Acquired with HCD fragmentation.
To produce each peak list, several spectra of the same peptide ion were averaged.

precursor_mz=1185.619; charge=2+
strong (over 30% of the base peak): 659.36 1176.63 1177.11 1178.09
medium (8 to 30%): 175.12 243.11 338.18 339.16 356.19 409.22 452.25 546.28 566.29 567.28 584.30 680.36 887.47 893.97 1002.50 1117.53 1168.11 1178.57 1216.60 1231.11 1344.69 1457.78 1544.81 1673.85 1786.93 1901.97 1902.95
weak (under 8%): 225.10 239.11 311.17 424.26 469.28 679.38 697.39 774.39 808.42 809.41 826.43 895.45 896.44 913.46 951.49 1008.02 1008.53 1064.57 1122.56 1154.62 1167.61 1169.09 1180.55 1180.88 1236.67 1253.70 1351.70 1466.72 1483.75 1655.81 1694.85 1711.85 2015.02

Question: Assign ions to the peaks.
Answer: 175.12 is y1; 225.10 is b2-H2O; 243.11 is b2; 338.18 is y2; 339.16 is b3-NH3; 356.19 is b3; 409.22 is y3; 452.25 is b4-NH3; 469.28 is b4; 546.28 is y4; 566.29 is b5-H2O; 567.28 is b5-NH3; 584.30 is b5; 659.36 is y5; 679.38 is b6-H2O; 680.36 is b6-NH3; 697.39 is b6; 774.39 is y6; 808.42 is b7-H2O; 809.41 is b7-NH3; 826.43 is b7; 887.47 is y7; 893.97 is y15(2+); 895.45 is b8-H2O; 896.44 is b8-NH3; 913.46 is b8; 951.49 is y16(2+); 1002.50 is y8; 1008.02 is y17(2+); 1008.53 is b9-H2O; 1064.57 is y18(2+); 1117.53 is y9; 1177.11 is p-NH3(2+); 1216.60 is y10; 1236.67 is b11-NH3; 1344.69 is y11; 1457.78 is y12; 1544.81 is y13; 1673.85 is y14; 1694.85 is b15-NH3; 1786.93 is y15; 1901.97 is y16; 1902.95 is y16 isotope

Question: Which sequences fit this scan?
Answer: QNLLDIESLKVDDLDIHAYR
Match confidence: secure, 99%
Alternatives: none in contention

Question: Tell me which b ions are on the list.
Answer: b2, b3, b4, b5, b6, b7 and b8.

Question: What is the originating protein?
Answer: Chain length determinant protein (wzzB, P76372), residues 260 to 279.

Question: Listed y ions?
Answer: y1, y2, y3, y4, y5, y6, y7, y8, y9, y10, y11, y12, y13, y14, y15, y16, y17 and y18.

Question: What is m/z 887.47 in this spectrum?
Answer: The ion observed at m/z 887.47 is y7. It represents the last 7 residues (LDIHAYR), charge 1+.